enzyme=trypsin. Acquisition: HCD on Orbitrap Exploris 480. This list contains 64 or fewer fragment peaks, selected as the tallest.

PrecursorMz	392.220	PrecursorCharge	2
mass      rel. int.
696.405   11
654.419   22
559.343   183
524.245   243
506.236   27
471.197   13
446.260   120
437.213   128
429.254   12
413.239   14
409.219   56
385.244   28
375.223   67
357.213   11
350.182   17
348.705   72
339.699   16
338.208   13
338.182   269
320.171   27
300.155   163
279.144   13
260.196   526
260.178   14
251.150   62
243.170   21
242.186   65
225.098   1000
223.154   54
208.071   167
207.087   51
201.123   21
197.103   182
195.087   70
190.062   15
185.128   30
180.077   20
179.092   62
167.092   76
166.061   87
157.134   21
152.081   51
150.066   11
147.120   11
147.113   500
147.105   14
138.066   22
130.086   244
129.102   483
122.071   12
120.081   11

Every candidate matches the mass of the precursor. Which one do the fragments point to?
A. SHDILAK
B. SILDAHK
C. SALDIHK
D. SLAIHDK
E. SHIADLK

Best fit: E

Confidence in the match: confident, 99%
Explained peaks: 147.113 -> y1, 260.196 -> y2, 375.223 -> y3, 446.260 -> y4, 559.343 -> y5, 696.405 -> y6, 348.705 -> y6++, 225.098 -> b2, 338.182 -> b3, 409.219 -> b4, 524.245 -> b5, 129.102 -> y1-H2O, 130.086 -> y1-NH3, 242.186 -> y2-H2O, 243.170 -> y2-NH3, 357.213 -> y3-H2O, 339.699 -> y6-H2O++, 207.087 -> b2-H2O, 320.171 -> b3-H2O, 506.236 -> b5-H2O, 197.103 -> a2, 157.134 -> internal IA-CO, 185.128 -> internal IA, 223.154 -> internal HI-CO, 251.150 -> internal HI, 300.155 -> internal IAD, 413.239 -> internal IADL, 437.213 -> internal HIAD